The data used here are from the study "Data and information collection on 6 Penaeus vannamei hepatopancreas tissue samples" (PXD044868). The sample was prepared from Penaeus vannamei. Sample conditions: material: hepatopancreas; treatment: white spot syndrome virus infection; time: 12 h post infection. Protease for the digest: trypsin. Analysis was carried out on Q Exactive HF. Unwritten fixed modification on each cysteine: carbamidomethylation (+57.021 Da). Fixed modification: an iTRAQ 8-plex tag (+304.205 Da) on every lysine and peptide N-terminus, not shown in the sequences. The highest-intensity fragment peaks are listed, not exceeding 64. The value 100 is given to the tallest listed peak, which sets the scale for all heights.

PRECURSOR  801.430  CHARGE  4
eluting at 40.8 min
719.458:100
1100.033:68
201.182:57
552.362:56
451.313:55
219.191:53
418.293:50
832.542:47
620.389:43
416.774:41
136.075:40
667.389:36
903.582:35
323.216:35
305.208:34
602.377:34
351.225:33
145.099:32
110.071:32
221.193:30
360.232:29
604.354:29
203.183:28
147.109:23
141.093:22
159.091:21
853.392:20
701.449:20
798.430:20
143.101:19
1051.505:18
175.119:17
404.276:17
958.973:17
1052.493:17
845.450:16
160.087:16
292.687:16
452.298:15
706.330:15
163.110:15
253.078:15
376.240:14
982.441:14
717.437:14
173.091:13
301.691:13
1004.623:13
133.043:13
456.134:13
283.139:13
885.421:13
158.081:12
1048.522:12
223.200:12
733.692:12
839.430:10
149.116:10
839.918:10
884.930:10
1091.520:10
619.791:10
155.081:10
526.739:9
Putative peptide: ITTVIATPGQGSDRPQEVSYMDTK
Confidence: 0.99
Molecular formula: C124[13C]14H228N36[15N]2O46S; Matched intensity: 45%; Backbone bonds with an ion: 13 of 23; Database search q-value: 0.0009; Observed mass: 3201.691 Da; Stretches of unproven order: G9-Q10, G11-V18, S19-Y20
Fragment annotation: y(1) at 451.313, y(2) at 552.362, y(3) at 667.389, y(4) at 798.430, y(6) at 1048.522, y(14)(2+) at 958.973, y(16)(2+) at 1051.505, y(17)(2+) at 1100.033, y(17)(3+) at 733.692, b(1) at 418.293, b(3) at 620.389, b(4) at 719.458, b(5) at 832.542, b(6) at 903.582, b(7) at 1004.623, y(17)-17(2+) at 1091.520, b(3)-18 at 602.377, b(4)-18 at 701.449, int. PG at 155.081, int. AT at 173.091, int. PGQ at 283.139, imm Y at 136.075